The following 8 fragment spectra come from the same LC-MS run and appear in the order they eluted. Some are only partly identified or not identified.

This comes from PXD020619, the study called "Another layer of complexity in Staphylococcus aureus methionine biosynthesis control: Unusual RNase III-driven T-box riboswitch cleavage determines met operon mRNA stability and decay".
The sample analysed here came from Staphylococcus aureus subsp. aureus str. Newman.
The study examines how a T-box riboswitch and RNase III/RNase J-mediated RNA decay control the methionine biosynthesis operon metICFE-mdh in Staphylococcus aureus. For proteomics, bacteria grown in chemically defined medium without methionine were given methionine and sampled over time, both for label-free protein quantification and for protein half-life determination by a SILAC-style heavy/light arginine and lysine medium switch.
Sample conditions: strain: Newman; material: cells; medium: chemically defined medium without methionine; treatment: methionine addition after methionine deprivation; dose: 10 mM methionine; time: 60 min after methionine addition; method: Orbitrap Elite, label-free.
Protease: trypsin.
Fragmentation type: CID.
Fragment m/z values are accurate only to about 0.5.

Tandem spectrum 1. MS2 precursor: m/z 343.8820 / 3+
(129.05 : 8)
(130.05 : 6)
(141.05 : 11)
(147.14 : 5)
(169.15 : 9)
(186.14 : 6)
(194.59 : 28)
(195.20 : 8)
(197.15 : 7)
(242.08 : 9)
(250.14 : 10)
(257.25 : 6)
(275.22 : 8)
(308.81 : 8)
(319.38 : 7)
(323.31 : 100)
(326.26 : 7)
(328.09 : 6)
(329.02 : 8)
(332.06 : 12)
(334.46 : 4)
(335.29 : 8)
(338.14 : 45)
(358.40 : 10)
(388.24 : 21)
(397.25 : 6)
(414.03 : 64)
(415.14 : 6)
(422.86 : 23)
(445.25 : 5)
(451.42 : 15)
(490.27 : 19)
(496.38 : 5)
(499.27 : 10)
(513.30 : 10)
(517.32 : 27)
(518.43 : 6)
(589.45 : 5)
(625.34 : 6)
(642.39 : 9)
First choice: (cam)-KEVVELKK
Assignment confidence: uncertain, 60%
Also possible: K(cam)EVVELKK [outside chance, 15%]
The site of the modification is ambiguous.
Peak assignments (first sequence):
(129.05 : 8) [y1-H2O+]
(130.05 : 6) [unassigned]
(141.05 : 11) [unassigned]
(147.14 : 5) [y1+]
(169.15 : 9) [unassigned]
(186.14 : 6) [b1+]
(194.59 : 28) [unassigned]
(195.20 : 8) [unassigned]
(197.15 : 7) [unassigned]
(242.08 : 9) [unassigned]
(250.14 : 10) [y4-H2O++]
(257.25 : 6) [unassigned]
(275.22 : 8) [y2+]
(308.81 : 8) [y5++]
(319.38 : 7) [unassigned]
(323.31 : 100) [unassigned]
(326.26 : 7) [unassigned]
(328.09 : 6) [unassigned]
(329.02 : 8) [unassigned]
(332.06 : 12) [unassigned]
(334.46 : 4) [unassigned]
(335.29 : 8) [unassigned]
(338.14 : 45) [precursor-H2O+++]
(358.40 : 10) [y6++]
(388.24 : 21) [y3+]
(397.25 : 6) [b3-NH3+]
(414.03 : 64) [unassigned]
(415.14 : 6) [unassigned]
(422.86 : 23) [y7++]
(445.25 : 5) [unassigned]
(451.42 : 15) [unassigned]
(490.27 : 19) [unassigned]
(496.38 : 5) [unassigned]
(499.27 : 10) [y4-H2O+]
(513.30 : 10) [b4+]
(517.32 : 27) [y4+]
(518.43 : 6) [y4+ iso1]
(589.45 : 5) [unassigned]
(625.34 : 6) [b5-NH3+]
(642.39 : 9) [b5+]

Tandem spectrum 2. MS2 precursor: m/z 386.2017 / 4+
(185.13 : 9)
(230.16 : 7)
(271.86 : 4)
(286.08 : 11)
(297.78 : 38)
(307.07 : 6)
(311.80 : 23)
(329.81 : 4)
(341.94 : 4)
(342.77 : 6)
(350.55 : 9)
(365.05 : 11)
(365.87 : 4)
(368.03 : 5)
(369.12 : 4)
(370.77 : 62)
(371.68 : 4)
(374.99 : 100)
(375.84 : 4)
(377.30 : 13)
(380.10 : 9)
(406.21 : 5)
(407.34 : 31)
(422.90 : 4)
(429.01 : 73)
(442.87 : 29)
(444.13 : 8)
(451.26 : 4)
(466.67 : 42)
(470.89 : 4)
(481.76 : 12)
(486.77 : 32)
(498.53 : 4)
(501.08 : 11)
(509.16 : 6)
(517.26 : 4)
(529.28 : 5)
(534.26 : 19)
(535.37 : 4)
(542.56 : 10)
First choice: (cam)-SLRDEALEMHKR
Assignment confidence: favoured, 70%
Also possible: SLRD(cam)EALEMHKR [outside chance, 5%]
The site of the modification is ambiguous.
Peak assignments (first sequence):
(185.13 : 9) [unassigned]
(230.16 : 7) [a2+]
(271.86 : 4) [unassigned]
(286.08 : 11) [y4++ or y2-NH3+]
(297.78 : 38) [unassigned]
(307.07 : 6) [unassigned]
(311.80 : 23) [unassigned]
(329.81 : 4) [unassigned]
(341.94 : 4) [unassigned]
(342.77 : 6) [unassigned]
(350.55 : 9) [unassigned]
(365.05 : 11) [b6++]
(365.87 : 4) [unassigned]
(368.03 : 5) [unassigned]
(369.12 : 4) [unassigned]
(370.77 : 62) [unassigned]
(371.68 : 4) [unassigned]
(374.99 : 100) [unassigned]
(375.84 : 4) [unassigned]
(377.30 : 13) [unassigned]
(380.10 : 9) [unassigned]
(406.21 : 5) [unassigned]
(407.34 : 31) [y6++]
(422.90 : 4) [unassigned]
(429.01 : 73) [y10+++]
(442.87 : 29) [y7++]
(444.13 : 8) [unassigned]
(451.26 : 4) [unassigned]
(466.67 : 42) [y11+++]
(470.89 : 4) [unassigned]
(481.76 : 12) [unassigned]
(486.77 : 32) [unassigned]
(498.53 : 4) [unassigned]
(501.08 : 11) [unassigned]
(509.16 : 6) [unassigned]
(517.26 : 4) [unassigned]
(529.28 : 5) [b4+]
(534.26 : 19) [unassigned]
(535.37 : 4) [unassigned]
(542.56 : 10) [unassigned]

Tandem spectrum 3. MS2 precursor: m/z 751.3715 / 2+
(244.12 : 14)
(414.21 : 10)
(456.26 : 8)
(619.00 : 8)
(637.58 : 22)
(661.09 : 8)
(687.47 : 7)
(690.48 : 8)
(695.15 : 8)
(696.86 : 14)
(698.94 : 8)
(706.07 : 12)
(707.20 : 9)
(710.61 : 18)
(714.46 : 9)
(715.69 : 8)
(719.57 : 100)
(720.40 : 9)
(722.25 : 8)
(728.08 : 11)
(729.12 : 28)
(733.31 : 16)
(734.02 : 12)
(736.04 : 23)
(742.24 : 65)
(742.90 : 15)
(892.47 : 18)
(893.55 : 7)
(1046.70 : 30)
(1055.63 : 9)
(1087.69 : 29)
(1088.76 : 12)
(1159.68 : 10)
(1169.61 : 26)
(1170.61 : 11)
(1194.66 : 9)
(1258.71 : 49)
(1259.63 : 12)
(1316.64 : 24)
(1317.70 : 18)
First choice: (cam)-KFNYSSVM(ox)EVPK
Assignment confidence: uncertain, 50%
Also possible: K(cam)FNYSSVM(ox)EVPK [outside chance, 20%]
The site of the modification is ambiguous.
Peak assignments (first sequence):
(244.12 : 14) [y2+]
(414.21 : 10) [unassigned]
(456.26 : 8) [unassigned]
(619.00 : 8) [unassigned]
(637.58 : 22) [unassigned]
(661.09 : 8) [unassigned]
(687.47 : 7) [unassigned]
(690.48 : 8) [unassigned]
(695.15 : 8) [unassigned]
(696.86 : 14) [unassigned]
(698.94 : 8) [unassigned]
(706.07 : 12) [unassigned]
(707.20 : 9) [unassigned]
(710.61 : 18) [unassigned]
(714.46 : 9) [unassigned]
(715.69 : 8) [unassigned]
(719.57 : 100) [unassigned]
(720.40 : 9) [unassigned]
(722.25 : 8) [unassigned]
(728.08 : 11) [unassigned]
(729.12 : 28) [unassigned]
(733.31 : 16) [unassigned]
(734.02 : 12) [unassigned]
(736.04 : 23) [unassigned]
(742.24 : 65) [precursor-H2O++]
(742.90 : 15) [unassigned]
(892.47 : 18) [y8+]
(893.55 : 7) [y8+ iso1]
(1046.70 : 30) [unassigned]
(1055.63 : 9) [y9+]
(1087.69 : 29) [unassigned]
(1088.76 : 12) [unassigned]
(1159.68 : 10) [b9+]
(1169.61 : 26) [y10+]
(1170.61 : 11) [y10+ iso1]
(1194.66 : 9) [unassigned]
(1258.71 : 49) [b10+]
(1259.63 : 12) [b10+ iso1]
(1316.64 : 24) [y11+]
(1317.70 : 18) [y11+ iso1]

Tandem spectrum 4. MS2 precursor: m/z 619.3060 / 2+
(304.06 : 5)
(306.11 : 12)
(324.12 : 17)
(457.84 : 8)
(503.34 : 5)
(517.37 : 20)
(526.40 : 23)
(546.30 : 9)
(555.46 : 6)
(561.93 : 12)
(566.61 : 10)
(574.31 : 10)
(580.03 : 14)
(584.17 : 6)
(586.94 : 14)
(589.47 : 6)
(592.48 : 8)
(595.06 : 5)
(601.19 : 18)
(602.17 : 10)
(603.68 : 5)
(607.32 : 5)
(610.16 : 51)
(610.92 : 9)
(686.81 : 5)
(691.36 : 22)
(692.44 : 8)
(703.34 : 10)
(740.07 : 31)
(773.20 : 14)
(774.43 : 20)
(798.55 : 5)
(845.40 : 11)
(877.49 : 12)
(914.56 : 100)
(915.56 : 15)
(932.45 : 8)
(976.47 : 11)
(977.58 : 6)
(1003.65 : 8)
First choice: none found

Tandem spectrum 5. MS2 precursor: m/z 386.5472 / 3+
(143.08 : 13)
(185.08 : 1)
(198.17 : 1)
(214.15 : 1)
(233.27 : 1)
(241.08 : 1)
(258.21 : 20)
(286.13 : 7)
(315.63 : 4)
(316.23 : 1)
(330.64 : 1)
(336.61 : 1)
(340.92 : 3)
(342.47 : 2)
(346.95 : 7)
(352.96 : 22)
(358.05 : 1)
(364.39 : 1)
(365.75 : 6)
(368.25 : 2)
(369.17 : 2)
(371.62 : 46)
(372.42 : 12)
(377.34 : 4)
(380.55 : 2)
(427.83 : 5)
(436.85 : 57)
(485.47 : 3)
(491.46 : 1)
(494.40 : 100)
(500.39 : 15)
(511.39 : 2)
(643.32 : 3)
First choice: (cam)-LDELDALRR
Assignment confidence: favoured, 80%
Also possible: -
Peak assignments:
(143.08 : 13) [a1+]
(185.08 : 1) [unassigned]
(198.17 : 1) [unassigned]
(214.15 : 1) [unassigned]
(233.27 : 1) [unassigned]
(241.08 : 1) [unassigned]
(258.21 : 20) [y4++ or a2+]
(286.13 : 7) [b2+]
(315.63 : 4) [y5++]
(316.23 : 1) [unassigned]
(330.64 : 1) [unassigned]
(336.61 : 1) [unassigned]
(340.92 : 3) [unassigned]
(342.47 : 2) [unassigned]
(346.95 : 7) [unassigned]
(352.96 : 22) [unassigned]
(358.05 : 1) [unassigned]
(364.39 : 1) [unassigned]
(365.75 : 6) [unassigned]
(368.25 : 2) [unassigned]
(369.17 : 2) [unassigned]
(371.62 : 46) [unassigned]
(372.42 : 12) [unassigned]
(377.34 : 4) [unassigned]
(380.55 : 2) [unassigned]
(427.83 : 5) [y7-H2O++]
(436.85 : 57) [y7++]
(485.47 : 3) [unassigned]
(491.46 : 1) [unassigned]
(494.40 : 100) [y8++]
(500.39 : 15) [unassigned]
(511.39 : 2) [unassigned]
(643.32 : 3) [b5+]

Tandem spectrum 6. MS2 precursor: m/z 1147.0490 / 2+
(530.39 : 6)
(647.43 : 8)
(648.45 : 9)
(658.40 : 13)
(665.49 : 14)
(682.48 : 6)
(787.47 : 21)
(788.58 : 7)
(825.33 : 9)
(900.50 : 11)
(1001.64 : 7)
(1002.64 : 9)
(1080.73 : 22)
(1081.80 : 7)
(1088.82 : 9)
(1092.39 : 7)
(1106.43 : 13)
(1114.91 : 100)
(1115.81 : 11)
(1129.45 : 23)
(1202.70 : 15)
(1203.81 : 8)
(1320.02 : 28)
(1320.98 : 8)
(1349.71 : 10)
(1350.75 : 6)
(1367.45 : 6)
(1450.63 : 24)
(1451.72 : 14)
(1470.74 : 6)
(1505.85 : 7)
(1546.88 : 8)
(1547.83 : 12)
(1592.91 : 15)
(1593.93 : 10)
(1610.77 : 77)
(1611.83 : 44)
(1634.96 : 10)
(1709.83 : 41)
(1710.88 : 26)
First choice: LGANNLVC(cam)TM(ox)NSTIEEGEVPK via the M+1 peak
Assignment confidence: secure, 99%
Also possible: -
PTMs: carbamidomethylation on C8 and oxidation on M10; Calculated mass: 2291.0773 Da; Cleavages seen: 9 of 20
Peak assignments:
(530.39 : 6) [unassigned]
(647.43 : 8) [unassigned]
(648.45 : 9) [unassigned]
(658.40 : 13) [y6+]
(665.49 : 14) [b7-NH3+]
(682.48 : 6) [b7+]
(787.47 : 21) [y7+]
(788.58 : 7) [y7+ iso1]
(825.33 : 9) [b8-NH3+]
(900.50 : 11) [y8+]
(1001.64 : 7) [y9+]
(1002.64 : 9) [unassigned]
(1080.73 : 22) [unassigned]
(1081.80 : 7) [unassigned]
(1088.82 : 9) [unassigned]
(1092.39 : 7) [unassigned]
(1106.43 : 13) [unassigned]
(1114.91 : 100) [unassigned]
(1115.81 : 11) [unassigned]
(1129.45 : 23) [unassigned]
(1202.70 : 15) [y11+]
(1203.81 : 8) [y11+ iso1]
(1320.02 : 28) [unassigned]
(1320.98 : 8) [unassigned]
(1349.71 : 10) [y12+]
(1350.75 : 6) [y12+ iso1]
(1367.45 : 6) [unassigned]
(1450.63 : 24) [y13+]
(1451.72 : 14) [y13+ iso1]
(1470.74 : 6) [unassigned]
(1505.85 : 7) [b14+]
(1546.88 : 8) [unassigned]
(1547.83 : 12) [unassigned]
(1592.91 : 15) [unassigned]
(1593.93 : 10) [unassigned]
(1610.77 : 77) [y14+]
(1611.83 : 44) [y14+ iso1]
(1634.96 : 10) [b15+]
(1709.83 : 41) [y15+]
(1710.88 : 26) [y15+ iso1]

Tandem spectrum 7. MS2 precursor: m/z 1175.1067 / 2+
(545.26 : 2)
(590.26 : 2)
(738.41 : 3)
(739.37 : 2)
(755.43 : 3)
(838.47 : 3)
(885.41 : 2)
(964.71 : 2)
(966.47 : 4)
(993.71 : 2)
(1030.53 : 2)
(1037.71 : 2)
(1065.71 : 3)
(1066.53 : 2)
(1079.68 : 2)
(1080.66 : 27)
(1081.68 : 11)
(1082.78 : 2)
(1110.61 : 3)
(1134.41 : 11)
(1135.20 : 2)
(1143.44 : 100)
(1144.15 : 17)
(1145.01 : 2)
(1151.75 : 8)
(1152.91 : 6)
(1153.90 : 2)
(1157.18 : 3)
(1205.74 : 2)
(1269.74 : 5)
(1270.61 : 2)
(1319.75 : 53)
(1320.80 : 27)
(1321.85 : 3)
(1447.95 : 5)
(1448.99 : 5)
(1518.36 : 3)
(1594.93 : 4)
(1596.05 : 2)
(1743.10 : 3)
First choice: (cam)-YGSGSVFM(ox)KPAAPGTGVIAGGPVR
Assignment confidence: outside chance, 30%
Also possible: -
Peak assignments:
(545.26 : 2) [unassigned]
(590.26 : 2) [unassigned]
(738.41 : 3) [b7-NH3+]
(739.37 : 2) [unassigned]
(755.43 : 3) [b7+]
(838.47 : 3) [unassigned]
(885.41 : 2) [b8-NH3+]
(964.71 : 2) [unassigned]
(966.47 : 4) [unassigned]
(993.71 : 2) [unassigned]
(1030.53 : 2) [b9+]
(1037.71 : 2) [unassigned]
(1065.71 : 3) [unassigned]
(1066.53 : 2) [unassigned]
(1079.68 : 2) [unassigned]
(1080.66 : 27) [y12+]
(1081.68 : 11) [y12+ iso1]
(1082.78 : 2) [unassigned]
(1110.61 : 3) [b10-NH3+]
(1134.41 : 11) [unassigned]
(1135.20 : 2) [unassigned]
(1143.44 : 100) [unassigned]
(1144.15 : 17) [unassigned]
(1145.01 : 2) [unassigned]
(1151.75 : 8) [y13+]
(1152.91 : 6) [y13+ iso1]
(1153.90 : 2) [unassigned]
(1157.18 : 3) [unassigned]
(1205.74 : 2) [y14-NH3+]
(1269.74 : 5) [b12+]
(1270.61 : 2) [b12+ iso1]
(1319.75 : 53) [y15+]
(1320.80 : 27) [y15+ iso1]
(1321.85 : 3) [unassigned]
(1447.95 : 5) [y16+]
(1448.99 : 5) [y16+ iso1]
(1518.36 : 3) [unassigned]
(1594.93 : 4) [y17+]
(1596.05 : 2) [y17+ iso1]
(1743.10 : 3) [unassigned]

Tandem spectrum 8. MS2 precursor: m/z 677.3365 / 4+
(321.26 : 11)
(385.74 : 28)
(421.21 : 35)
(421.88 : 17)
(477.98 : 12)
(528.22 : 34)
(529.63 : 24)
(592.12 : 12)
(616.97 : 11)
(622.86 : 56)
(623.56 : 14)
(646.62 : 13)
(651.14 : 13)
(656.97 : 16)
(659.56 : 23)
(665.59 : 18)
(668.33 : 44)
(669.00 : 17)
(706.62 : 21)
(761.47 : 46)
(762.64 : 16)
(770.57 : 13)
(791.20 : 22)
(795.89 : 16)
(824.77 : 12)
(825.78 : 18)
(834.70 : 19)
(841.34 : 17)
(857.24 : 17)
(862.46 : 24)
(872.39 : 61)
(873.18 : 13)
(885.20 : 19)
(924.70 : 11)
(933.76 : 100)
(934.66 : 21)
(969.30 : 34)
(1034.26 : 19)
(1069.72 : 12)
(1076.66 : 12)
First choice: M(ox)FNHLE(-h2o)APTSGEVIIDGDHIGQLSK
Assignment confidence: favoured, 70%
Also possible: -
Peak assignments:
(321.26 : 11) [unassigned]
(385.74 : 28) [b6++]
(421.21 : 35) [b7++]
(421.88 : 17) [unassigned]
(477.98 : 12) [y9++]
(528.22 : 34) [unassigned]
(529.63 : 24) [unassigned]
(592.12 : 12) [y11++ or b11++]
(616.97 : 11) [unassigned]
(622.86 : 56) [y18+++]
(623.56 : 14) [unassigned]
(646.62 : 13) [y19+++]
(651.14 : 13) [unassigned]
(656.97 : 16) [b12++]
(659.56 : 23) [unassigned]
(665.59 : 18) [unassigned]
(668.33 : 44) [unassigned]
(669.00 : 17) [unassigned]
(706.62 : 21) [b13++]
(761.47 : 46) [unassigned]
(762.64 : 16) [unassigned]
(770.57 : 13) [unassigned]
(791.20 : 22) [y15++]
(795.89 : 16) [unassigned]
(824.77 : 12) [unassigned]
(825.78 : 18) [unassigned]
(834.70 : 19) [y16++]
(841.34 : 17) [b7+]
(857.24 : 17) [unassigned]
(862.46 : 24) [unassigned]
(872.39 : 61) [unassigned]
(873.18 : 13) [unassigned]
(885.20 : 19) [y17++]
(924.70 : 11) [unassigned]
(933.76 : 100) [y18++]
(934.66 : 21) [unassigned]
(969.30 : 34) [y19++]
(1034.26 : 19) [unassigned]
(1069.72 : 12) [y10+]
(1076.66 : 12) [unassigned]